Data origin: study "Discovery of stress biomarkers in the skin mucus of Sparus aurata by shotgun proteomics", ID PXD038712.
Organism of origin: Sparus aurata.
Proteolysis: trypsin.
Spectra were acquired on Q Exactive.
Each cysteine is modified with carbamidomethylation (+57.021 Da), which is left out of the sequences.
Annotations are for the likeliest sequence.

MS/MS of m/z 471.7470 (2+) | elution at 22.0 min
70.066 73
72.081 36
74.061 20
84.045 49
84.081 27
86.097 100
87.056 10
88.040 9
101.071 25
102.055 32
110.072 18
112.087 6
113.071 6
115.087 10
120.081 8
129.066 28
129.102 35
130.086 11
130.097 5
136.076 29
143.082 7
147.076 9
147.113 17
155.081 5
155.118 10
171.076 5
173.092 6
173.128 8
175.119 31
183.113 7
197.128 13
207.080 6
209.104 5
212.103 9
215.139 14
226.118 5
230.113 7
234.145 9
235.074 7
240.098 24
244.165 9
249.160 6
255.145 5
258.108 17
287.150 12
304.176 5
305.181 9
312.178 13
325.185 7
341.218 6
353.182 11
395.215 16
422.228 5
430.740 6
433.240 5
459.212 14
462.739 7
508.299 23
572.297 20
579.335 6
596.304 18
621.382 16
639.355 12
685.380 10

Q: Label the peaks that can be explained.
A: 175.119 y1, 312.178 y2, 459.212 y3, 572.297 y4, 685.380 y5, 258.108 b2, 395.215 y3-64, 508.299 y4-64, 621.382 y5-64, 240.098 b2-18, 353.182 b3-18, 102.055 a1, 230.113 a2, 462.739 precursor-18^2, 84.045 immonium E-18, 86.097 immonium L/I, 101.071 immonium Q, 110.072 immonium H, 112.087 immonium R-17

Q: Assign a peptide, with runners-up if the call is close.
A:
1. EQILM[Oxidation]HR (near certain)

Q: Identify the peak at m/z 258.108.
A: Ion: b2. m/z: 258.108. Corresponds to the first 2 residues (EQ), charge 1+.

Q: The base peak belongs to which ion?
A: At m/z 86.097 the ion is immonium L/I, which denotes the immonium ion of leucine or isoleucine.

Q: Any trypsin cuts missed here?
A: Missed cleavages: none.